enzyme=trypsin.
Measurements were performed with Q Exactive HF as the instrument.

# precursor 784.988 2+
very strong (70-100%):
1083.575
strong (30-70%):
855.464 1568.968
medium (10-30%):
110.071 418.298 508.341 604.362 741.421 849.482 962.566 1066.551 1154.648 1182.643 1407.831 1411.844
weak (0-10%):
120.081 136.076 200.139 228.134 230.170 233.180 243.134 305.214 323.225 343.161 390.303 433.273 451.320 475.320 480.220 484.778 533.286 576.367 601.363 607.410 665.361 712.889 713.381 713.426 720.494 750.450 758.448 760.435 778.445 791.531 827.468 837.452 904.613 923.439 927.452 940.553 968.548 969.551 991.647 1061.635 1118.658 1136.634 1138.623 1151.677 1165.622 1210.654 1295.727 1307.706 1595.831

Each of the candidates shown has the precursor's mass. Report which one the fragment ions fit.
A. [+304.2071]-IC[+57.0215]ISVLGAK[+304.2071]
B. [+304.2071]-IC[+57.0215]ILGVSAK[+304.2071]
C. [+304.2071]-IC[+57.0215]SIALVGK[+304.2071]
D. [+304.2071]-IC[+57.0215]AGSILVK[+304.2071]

Option C. Match counts for b and y ions: 7 for A, 5 for B, 15 for C and 5 for D.

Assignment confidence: 99%
Ions assigned: 1568.968 parent, 849.482 b5, 962.566 b6, 508.341 y2, 418.298 b1, 1061.635 b7, 778.445 b4, 791.531 y5, 607.410 y3, 665.361 b3, 720.494 y4, 305.214 intact tag, 1151.677 y8, 390.303 a1, 451.320 y1, 750.450 a4, 991.647 y7, 760.435 b4-H2O, 904.613 y6, 1118.658 b8